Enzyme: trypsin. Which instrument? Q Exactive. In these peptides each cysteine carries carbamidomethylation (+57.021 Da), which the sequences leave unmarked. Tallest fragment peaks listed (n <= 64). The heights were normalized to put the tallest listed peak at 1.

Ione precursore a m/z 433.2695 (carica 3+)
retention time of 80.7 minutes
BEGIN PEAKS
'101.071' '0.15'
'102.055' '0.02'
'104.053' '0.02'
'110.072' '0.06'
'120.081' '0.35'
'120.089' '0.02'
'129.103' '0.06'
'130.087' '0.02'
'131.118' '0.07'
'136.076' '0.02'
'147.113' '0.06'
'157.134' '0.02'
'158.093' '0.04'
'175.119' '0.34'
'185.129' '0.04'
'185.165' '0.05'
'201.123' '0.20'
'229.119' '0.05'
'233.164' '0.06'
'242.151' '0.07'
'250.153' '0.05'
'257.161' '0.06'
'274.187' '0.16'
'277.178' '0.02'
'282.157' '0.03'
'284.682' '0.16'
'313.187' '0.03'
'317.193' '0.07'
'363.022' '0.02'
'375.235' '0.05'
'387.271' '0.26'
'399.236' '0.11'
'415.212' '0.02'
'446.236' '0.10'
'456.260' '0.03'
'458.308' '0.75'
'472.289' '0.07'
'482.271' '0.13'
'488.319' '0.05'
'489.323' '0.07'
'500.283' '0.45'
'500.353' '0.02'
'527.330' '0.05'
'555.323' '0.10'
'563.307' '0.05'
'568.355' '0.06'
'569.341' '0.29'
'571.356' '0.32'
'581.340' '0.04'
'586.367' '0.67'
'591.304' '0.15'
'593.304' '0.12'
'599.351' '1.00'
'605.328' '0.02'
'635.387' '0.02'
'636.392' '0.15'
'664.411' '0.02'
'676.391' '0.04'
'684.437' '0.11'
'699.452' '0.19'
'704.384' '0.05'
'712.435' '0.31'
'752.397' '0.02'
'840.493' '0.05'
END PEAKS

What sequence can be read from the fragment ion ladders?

The precursor ion (m/z 433.2695, charge 3+) has a neutral mass of 1296.787 Da.

y ladder as read from the C-terminus, with water plus a proton (19.018) as the base:
y1 175.119: +156.101 = R
y2 274.187: +99.068 = V
y3 387.271: +113.084 = L/I
y4 458.308: +71.037 = A
y5 586.367: +128.059 = Q
y6 699.452: +113.085 = L/I
Remaining mass between the last y ion and MH+: 598.34 = residues not identified by this step

From a start of one proton (1.007), the b ions read from the N-terminal end:
b? 399.236: +398.229 = residues not identified by this step
b? 500.283: +101.047 = T
b? 599.351: +99.068 = V
b? 712.435: +113.084 = L/I
b? 840.493: +128.058 = Q

What the steps support is (398.229 Da)TVLQALVR; they leave the rest open. Leu and Ile weigh the same, so both are written L.

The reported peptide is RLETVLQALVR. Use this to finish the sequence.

Gap 398.229 -> RLE (398.228)
Peptide mass: 1296.788 Da (calculated).

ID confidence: 0.99
Explained peaks: 599.351 -> b5, 458.308 -> y4, 586.367 -> y5, 500.283 -> b4, 175.119 -> y1, 571.356 -> y10 2+, 712.435 -> b6, 569.341 -> y5-NH3, 387.271 -> y3, 201.123 -> TV internal, 699.452 -> y6, 274.187 -> y2, 101.071 -> immonium Q, 482.271 -> b4-H2O, 684.437 -> a6, 399.236 -> b3, 242.151 -> LQ internal, 472.289 -> a4, 257.161 -> y2-NH3, 840.493 -> b7, 581.340 -> b5-H2O, 185.129 -> AL internal, 158.093 -> y1-NH3, 313.187 -> LQA internal, 102.055 -> immonium E, 157.134 -> AL-CO internal